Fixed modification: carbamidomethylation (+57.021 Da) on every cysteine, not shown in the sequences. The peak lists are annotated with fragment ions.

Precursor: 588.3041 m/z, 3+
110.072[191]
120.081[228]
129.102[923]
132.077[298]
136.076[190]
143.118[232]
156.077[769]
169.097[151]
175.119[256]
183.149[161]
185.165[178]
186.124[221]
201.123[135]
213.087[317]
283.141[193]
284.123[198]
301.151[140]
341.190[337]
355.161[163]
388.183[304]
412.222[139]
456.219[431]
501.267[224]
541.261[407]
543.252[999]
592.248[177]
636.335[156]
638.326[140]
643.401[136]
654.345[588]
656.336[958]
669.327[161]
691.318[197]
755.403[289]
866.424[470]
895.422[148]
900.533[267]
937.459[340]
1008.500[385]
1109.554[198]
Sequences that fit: no peptide assigned
Precursor neutral mass: 1761.890 Da

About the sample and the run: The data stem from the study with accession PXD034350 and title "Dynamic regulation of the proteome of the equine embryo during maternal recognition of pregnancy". Organism: Equus caballus. The proteins were cleaved with trypsin. The peptide ions were fragmented by HCD; the mass spectrometer was Q Exactive HF.